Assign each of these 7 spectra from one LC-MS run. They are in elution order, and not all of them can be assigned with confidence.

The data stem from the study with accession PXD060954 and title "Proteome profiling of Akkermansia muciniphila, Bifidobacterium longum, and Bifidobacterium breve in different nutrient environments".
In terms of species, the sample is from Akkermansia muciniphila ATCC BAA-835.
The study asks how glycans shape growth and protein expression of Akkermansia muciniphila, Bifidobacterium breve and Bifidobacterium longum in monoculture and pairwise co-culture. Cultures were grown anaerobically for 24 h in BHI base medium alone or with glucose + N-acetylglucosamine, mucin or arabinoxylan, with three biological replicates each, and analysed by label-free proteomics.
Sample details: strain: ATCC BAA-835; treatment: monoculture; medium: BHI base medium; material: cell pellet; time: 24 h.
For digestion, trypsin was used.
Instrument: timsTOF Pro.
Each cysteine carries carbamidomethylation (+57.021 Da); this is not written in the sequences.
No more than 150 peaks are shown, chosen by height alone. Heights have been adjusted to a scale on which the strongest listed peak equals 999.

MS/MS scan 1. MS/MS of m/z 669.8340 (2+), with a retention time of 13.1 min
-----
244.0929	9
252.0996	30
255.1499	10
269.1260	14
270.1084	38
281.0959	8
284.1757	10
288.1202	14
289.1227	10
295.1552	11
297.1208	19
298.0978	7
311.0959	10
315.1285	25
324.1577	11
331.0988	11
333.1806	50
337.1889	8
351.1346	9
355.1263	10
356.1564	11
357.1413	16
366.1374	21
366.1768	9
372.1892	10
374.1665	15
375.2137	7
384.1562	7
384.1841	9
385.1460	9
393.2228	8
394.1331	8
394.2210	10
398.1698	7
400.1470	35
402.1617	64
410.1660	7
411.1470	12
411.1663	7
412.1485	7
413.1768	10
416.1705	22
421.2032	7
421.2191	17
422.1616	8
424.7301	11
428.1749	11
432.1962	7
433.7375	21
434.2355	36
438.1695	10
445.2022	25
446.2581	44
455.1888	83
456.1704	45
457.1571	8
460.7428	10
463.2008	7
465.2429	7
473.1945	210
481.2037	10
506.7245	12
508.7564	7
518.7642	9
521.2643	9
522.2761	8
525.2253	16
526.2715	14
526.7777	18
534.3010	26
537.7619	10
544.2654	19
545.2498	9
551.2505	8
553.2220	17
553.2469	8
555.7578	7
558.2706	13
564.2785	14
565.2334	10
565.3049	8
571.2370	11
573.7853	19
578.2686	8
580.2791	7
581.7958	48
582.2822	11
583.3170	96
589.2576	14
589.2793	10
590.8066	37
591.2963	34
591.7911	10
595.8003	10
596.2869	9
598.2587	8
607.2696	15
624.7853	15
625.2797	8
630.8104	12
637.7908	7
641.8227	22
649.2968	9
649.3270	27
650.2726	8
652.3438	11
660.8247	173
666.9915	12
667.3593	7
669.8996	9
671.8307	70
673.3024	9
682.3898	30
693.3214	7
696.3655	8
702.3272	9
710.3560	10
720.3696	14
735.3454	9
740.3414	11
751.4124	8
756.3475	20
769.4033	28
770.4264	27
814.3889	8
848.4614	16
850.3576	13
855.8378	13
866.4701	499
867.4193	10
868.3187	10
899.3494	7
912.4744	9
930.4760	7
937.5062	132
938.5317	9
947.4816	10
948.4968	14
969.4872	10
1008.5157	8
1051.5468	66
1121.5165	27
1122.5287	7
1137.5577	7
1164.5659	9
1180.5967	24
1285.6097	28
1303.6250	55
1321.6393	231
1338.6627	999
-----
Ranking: {"GTENAPSVHLDAK": 0.99}
Theoretical neutral mass: 1337.6575 Da
Protein: Sulfate transporter/antisigma-factor antagonist STAS (Amuc_1122, B2UR63)
Measured neutral mass: 1337.653 Da
Order taken from the database: G1-T2, A12-K13
Fragment matches:
244.0929  internal-EN
270.1084  b3-H2O+
288.1202  b3+
297.1208  internal-ENA-H2O
315.1285  internal-ENA
333.1806  y3+
366.1768  internal-HLD
374.1665  a4+
384.1562  b4-H2O+
402.1617  b4+
421.2191  internal-PSVH
424.7301  y8-H2O++
433.7375  y8++
445.2022  a5+
446.2581  y4+
455.1888  b5-H2O+
456.1704  b5-NH3+
460.7428  y9-NH3++
465.2429  internal-VHLD
473.1945  b5+
526.2715  y10++
526.7777  y10++ isotope
534.3010  internal-PSVHL
553.2220  b6-NH3+
565.3049  y5-H2O+
581.7958  y11-H2O++
582.2822  y11-NH3++
583.3170  y5+
590.8066  y11++
649.3270  internal-PSVHLD
660.8247  parent-H2O++
682.3898  y6+
751.4124  y7-H2O+
756.3475  b8+
769.4033  y7+
848.4614  y8-H2O+
866.4701  y8+
937.5062  y9+
1051.5468  y10+
1121.5165  b11+
1122.5287  b11+ isotope
1180.5967  y11+
1338.6627  parent+

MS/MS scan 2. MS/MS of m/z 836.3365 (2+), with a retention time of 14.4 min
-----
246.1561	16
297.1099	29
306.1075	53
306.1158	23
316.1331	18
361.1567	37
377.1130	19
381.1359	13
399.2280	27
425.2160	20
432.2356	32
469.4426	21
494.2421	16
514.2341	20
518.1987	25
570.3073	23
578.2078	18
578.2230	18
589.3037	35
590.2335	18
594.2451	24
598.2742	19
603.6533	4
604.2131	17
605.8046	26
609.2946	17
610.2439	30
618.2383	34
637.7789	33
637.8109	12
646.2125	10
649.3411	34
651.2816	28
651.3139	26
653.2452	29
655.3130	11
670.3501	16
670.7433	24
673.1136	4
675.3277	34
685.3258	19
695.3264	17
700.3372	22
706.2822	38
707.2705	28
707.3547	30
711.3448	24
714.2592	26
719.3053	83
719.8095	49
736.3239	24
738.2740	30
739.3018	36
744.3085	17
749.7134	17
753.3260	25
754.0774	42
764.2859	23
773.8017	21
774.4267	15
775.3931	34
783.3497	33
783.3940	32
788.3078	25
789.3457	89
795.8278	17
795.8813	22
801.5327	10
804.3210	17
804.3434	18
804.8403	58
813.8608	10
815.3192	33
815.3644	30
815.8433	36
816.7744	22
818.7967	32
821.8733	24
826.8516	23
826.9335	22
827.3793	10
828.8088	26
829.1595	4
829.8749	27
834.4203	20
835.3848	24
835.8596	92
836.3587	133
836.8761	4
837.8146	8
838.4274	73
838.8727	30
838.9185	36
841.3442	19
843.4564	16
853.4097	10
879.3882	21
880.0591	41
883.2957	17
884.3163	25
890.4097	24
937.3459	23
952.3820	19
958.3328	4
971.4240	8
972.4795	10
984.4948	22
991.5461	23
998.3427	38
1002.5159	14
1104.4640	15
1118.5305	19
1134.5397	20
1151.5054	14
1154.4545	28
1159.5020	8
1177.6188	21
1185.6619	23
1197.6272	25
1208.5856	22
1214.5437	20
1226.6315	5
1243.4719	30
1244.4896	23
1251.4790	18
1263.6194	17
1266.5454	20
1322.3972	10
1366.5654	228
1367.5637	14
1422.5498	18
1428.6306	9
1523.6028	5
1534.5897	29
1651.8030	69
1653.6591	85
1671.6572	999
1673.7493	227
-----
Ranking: {"M[Oxidation]SAPDFW[Dioxidation]DDQNAAR": 0.25}
Measured neutral mass: 1670.658 Da
Fragment matches:
246.1561  y2+
306.1158  b3+
518.1987  b5+
719.3053  y12++
719.8095  y12++ isotope
789.3457  y7+
804.3434  parent-CH4SO++
998.3427  b8+
1251.4790  y10-H2O+
1366.5654  y11+
1367.5637  y11+ isotope

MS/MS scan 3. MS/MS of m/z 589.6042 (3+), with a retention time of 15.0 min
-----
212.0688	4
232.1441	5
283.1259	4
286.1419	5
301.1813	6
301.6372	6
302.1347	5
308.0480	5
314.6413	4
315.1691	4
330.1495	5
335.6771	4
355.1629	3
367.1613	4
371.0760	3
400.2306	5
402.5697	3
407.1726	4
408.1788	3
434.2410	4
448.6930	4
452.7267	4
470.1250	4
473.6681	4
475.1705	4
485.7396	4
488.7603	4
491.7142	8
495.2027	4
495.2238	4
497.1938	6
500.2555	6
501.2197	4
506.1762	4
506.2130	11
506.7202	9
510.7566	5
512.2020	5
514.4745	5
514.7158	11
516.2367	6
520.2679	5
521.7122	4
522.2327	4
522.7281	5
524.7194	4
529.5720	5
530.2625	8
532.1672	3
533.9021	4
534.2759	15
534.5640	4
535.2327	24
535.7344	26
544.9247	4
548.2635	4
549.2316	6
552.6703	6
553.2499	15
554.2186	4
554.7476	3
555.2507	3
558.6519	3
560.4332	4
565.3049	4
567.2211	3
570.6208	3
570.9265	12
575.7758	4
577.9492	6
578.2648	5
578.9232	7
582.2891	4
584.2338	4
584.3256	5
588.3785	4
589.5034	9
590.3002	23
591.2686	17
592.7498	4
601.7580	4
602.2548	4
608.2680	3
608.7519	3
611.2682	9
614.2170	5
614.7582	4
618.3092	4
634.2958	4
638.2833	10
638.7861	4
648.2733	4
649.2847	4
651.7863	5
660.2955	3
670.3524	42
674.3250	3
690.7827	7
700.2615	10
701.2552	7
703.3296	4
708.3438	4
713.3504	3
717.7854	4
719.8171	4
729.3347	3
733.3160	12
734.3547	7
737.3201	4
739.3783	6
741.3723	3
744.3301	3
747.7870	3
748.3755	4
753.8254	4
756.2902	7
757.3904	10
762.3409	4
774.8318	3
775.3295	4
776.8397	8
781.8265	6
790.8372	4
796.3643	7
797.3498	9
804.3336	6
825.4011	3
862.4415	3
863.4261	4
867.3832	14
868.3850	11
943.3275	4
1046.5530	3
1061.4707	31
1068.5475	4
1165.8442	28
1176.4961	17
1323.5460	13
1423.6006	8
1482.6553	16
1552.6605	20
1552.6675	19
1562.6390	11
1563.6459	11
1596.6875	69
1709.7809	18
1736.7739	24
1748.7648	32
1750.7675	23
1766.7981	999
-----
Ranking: {"GINYVDPVNSPETPAR with a calcium ion in place of two protons (+37.947 Da); the site is not settled": 0.40}
Measured neutral mass: 1765.791 Da
Fragment matches:
335.6771  y6++
530.2625  b5-NH3+
534.2759  y10++
601.7580  y11-H2O++
602.2548  y11-H2O++ isotope
651.7863  y12-NH3++
660.2955  y12++
670.3524  y6+
700.2615  b6+
733.3160  y13-NH3++
739.3783  y7-H2O+
757.3904  y7+
1176.4961  b11-H2O+
1323.5460  b12+
1482.6553  y13+
1596.6875  y14+
1709.7809  y15+
1766.7981  parent+

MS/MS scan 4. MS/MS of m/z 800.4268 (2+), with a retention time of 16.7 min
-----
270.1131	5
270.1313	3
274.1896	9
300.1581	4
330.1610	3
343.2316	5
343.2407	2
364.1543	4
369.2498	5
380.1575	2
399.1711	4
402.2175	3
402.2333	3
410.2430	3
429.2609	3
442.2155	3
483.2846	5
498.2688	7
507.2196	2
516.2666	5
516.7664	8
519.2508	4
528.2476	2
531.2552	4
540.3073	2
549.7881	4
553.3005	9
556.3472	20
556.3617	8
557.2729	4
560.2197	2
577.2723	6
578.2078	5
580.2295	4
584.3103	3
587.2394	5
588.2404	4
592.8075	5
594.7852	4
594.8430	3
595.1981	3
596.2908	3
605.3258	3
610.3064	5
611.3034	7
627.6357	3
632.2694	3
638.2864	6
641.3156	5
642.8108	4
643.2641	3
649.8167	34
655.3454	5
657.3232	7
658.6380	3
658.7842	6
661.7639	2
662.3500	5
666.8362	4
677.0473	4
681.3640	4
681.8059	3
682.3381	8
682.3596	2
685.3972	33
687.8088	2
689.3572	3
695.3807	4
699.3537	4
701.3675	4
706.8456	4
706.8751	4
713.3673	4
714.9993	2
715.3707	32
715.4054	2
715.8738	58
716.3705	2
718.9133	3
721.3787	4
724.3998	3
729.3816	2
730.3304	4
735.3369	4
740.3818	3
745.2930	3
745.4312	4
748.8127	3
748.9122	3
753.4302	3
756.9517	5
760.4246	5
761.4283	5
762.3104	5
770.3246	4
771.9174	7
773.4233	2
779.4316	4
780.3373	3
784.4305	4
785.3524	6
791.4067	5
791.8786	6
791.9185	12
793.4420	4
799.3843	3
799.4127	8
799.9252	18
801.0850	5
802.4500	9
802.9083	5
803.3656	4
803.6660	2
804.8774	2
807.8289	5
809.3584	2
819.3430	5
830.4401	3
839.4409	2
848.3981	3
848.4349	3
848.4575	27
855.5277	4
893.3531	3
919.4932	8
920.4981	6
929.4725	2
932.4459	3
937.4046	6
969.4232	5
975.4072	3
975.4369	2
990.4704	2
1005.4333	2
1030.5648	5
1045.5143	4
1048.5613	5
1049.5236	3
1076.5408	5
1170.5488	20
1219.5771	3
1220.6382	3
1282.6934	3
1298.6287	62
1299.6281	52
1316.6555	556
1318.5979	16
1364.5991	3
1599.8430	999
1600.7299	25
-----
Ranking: {"GLLPGDQAYEGRPVK": 0.90}
Theoretical neutral mass: 1598.8417 Da
Protein: Outer membrane protein assembly factor BamA (Amuc_1053, B2UQZ4)
Measured neutral mass: 1598.839 Da
Order taken from the database: G5-D6, G11-R12, P13-K15
Fragment matches:
343.2316  y3+
553.3005  b6+
556.3472  y5+
610.3064  y11++
649.8167  y12-H2O++
681.3640  b7+
685.3972  y6+
706.8456  y13-NH3++
715.3707  y13++
771.9174  y14++
791.4067  parent-H2O++
791.9185  parent-NH3++
830.4401  y7-H2O+
848.4575  y7+
919.4932  y8+
920.4981  y8+ isotope
1219.5771  y11+
1298.6287  y12-H2O+
1299.6281  y12-H2O+ isotope
1316.6555  y12+
1599.8430  parent+

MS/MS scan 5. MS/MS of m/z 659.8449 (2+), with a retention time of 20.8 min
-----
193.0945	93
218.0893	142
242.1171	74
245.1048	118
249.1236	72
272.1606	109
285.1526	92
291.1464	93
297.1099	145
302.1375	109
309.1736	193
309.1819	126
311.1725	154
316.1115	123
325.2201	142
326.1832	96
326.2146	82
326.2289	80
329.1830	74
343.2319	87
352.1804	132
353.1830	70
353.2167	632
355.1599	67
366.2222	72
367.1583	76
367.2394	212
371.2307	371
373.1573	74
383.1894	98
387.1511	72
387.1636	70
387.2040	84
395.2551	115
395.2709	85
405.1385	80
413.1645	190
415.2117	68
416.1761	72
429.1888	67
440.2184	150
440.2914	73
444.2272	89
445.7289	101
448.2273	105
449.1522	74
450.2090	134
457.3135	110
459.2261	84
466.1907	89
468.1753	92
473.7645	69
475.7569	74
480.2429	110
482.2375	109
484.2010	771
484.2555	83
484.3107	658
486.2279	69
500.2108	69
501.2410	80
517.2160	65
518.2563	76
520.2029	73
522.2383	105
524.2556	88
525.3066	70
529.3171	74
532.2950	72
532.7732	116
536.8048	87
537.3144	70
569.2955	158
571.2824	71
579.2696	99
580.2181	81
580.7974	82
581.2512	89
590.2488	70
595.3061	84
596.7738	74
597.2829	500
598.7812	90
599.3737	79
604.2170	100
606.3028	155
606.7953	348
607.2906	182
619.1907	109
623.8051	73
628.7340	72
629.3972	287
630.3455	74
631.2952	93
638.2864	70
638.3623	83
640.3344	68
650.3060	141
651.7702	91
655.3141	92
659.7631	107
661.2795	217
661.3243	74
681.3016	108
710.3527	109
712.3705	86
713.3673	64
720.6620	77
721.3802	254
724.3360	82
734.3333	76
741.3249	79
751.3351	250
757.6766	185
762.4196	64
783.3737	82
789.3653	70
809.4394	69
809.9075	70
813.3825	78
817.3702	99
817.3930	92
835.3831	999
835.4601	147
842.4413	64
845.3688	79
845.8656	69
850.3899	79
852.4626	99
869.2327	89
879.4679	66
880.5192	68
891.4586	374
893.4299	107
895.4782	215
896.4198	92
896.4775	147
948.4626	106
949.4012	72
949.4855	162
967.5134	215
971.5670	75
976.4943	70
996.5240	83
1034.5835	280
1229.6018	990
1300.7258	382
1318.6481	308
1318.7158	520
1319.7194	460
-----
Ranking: {"LASVIPADEAIGY": 0.60}
Measured neutral mass: 1317.675 Da
Fragment matches:
272.1606  b3+
316.1115  internal-ADE
343.2319  a4+
352.1804  y3+
353.1830  y3+ isotope
353.2167  b4-H2O+
371.2307  b4+
387.1511  internal-ADEA
413.1645  internal-PADE
484.2010  internal-PADEA
484.3107  b5+
817.3702  y8-H2O+
835.3831  y8+
948.4626  y9+
949.4855  b10-H2O+
967.5134  b10+

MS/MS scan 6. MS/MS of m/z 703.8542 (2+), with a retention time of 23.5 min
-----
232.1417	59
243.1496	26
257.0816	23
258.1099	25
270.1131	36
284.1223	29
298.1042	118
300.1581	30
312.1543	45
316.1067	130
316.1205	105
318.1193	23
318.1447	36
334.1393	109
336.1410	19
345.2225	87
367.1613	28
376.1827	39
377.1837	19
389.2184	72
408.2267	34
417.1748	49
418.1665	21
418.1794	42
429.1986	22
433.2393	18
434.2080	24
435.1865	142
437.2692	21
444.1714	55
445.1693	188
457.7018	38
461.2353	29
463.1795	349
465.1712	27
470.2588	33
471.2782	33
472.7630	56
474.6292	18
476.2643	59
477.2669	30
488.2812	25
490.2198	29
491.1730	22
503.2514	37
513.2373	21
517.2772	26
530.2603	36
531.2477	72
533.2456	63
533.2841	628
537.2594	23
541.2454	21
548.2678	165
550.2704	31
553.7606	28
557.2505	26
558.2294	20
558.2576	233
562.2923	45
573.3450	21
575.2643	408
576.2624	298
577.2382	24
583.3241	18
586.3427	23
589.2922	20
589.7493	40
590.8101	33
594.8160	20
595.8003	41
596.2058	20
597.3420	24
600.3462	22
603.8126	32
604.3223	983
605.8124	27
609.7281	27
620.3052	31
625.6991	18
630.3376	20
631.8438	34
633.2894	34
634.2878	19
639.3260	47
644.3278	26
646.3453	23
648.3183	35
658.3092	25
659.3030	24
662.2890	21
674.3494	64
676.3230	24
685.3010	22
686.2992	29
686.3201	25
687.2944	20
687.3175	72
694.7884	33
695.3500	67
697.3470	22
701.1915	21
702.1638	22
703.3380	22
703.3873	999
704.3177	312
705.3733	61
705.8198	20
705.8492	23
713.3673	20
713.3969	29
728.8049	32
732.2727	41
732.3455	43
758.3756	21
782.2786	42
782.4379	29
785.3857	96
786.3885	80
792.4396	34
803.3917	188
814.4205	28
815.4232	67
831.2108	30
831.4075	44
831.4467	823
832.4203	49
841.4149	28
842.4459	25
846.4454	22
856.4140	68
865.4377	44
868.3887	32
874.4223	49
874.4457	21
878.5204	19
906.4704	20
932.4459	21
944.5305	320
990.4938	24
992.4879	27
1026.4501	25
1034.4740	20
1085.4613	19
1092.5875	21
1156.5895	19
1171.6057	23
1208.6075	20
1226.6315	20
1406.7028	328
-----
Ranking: {"EADFLQVAGMLGR": 0.99}
Theoretical neutral mass: 1405.7024 Da
Protein: Riboflavin biosynthesis protein (Amuc_0748, B2UQ49)
Measured neutral mass: 1405.694 Da
Order taken from the database: Q6-V7, G12-R13
Fragment matches:
232.1417  y2+
298.1042  b3-H2O+
316.1067  b3+
334.1393  internal-ADF
345.2225  y3+
376.1827  internal-DFL
377.1837  internal-DFL isotope
389.2184  internal-FLQ
435.1865  a4+
445.1693  b4-H2O+
463.1795  b4+
472.7630  y9++
476.2643  y4+
477.2669  y4+ isotope
488.2812  internal-FLQV
533.2841  y5+
558.2576  b5-H2O+
594.8160  y11-H2O++
603.8126  y11++
604.3223  y6+
630.3376  y12-H2O++
639.3260  y12++
686.3201  b6-H2O+
695.3500  parent-NH3++
785.3857  b7-H2O+
786.3885  b7-H2O+ isotope
803.3917  b7+
814.4205  y8-NH3+
831.4467  y8+
856.4140  b8-H2O+
874.4223  b8+
944.5305  y9+
1406.7028  parent+

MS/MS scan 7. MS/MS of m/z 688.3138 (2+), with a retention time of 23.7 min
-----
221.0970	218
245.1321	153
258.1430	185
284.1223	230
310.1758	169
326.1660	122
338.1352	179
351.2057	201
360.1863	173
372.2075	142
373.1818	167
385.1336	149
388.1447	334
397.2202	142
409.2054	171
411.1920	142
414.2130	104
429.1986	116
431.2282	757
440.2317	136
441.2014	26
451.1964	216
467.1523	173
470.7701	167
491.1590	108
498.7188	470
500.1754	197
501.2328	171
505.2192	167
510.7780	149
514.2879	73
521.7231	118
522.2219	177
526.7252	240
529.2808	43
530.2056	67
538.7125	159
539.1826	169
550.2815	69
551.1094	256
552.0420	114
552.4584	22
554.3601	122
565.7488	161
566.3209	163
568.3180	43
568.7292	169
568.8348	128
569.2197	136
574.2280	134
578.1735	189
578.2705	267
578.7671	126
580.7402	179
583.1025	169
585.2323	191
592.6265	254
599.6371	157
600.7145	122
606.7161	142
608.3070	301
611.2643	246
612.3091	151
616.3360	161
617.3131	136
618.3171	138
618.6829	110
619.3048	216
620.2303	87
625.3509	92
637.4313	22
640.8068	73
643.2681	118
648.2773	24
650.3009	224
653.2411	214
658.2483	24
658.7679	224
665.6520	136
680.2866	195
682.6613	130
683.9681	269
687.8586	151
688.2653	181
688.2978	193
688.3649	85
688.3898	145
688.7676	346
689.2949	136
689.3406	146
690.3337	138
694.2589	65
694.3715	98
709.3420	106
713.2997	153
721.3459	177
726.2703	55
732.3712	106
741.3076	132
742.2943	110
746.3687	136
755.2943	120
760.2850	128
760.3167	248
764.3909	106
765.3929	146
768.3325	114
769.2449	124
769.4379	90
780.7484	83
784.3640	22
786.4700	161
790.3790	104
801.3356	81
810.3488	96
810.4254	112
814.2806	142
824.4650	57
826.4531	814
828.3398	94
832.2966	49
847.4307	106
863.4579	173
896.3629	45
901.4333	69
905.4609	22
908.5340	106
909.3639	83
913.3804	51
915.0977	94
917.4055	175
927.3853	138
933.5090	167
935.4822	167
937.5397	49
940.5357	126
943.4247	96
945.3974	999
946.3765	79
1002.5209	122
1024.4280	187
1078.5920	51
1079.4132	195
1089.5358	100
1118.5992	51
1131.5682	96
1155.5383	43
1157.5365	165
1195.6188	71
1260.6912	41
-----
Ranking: {"EEIGSDQWPLAM": 0.85}
Theoretical neutral mass: 1374.6126 Da
Protein: Uncharacterized protein (Amuc_1272, B2URL2)
Measured neutral mass: 1374.613 Da
Order taken from the database: E1-G4, S5-Q7, P9-L10, A11-M12
Fragment matches:
221.0970  y2+
411.1920  b4-H2O+
429.1986  b4+
617.3131  y5+
741.3076  b7-H2O+
742.2943  b7-NH3+
917.4055  a8+
927.3853  b8-H2O+
945.3974  b8+
1155.5383  b10+